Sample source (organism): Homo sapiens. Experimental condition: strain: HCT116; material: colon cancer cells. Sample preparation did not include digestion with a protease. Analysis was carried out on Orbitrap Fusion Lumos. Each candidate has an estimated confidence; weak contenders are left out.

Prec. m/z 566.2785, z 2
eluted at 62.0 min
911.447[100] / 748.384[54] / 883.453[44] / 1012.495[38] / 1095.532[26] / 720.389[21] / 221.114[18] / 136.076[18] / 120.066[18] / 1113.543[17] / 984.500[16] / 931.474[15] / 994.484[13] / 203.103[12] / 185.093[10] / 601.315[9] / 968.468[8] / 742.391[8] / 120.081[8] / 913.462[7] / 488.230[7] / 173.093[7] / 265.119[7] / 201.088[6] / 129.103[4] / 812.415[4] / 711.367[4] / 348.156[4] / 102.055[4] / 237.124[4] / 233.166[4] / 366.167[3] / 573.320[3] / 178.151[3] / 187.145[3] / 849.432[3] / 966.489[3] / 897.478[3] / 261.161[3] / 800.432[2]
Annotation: 120.066 is y1 +T, 221.114 is y2 +T, 800.432 is y6, 931.474 is y7 +M, 201.088 is b2 +AE, 488.230 is b4 +MR, 601.315 is b5 +L, 748.384 is b6 +F, 911.447 is b7 +Y, 1012.495 is b8 +T, 102.055 is y1-H2O, 203.103 is y2-H2O, 366.167 is y3-H2O, 913.462 is y7-H2O, 994.484 is b8-H2O, 173.093 is a2, 573.320 is a5, 720.389 is a6, 883.453 is a7, 984.500 is a8, 233.166 is internal-LF-CO, 237.124 is internal-YT-CO, 261.161 is internal-LF, 265.119 is internal-YT, 120.081 is F immonium, 136.076 is Y immonium
First choice: AEMRLFYTT
Est. probability: 99%
Modifications: none | Elemental formula: C51H78N12O15S | Bond coverage: 7 of 8 | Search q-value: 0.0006 | Source protein: Probable ATP-dependent RNA helicase DHX37 (DHX37, Q8IY37) | Location: 108-116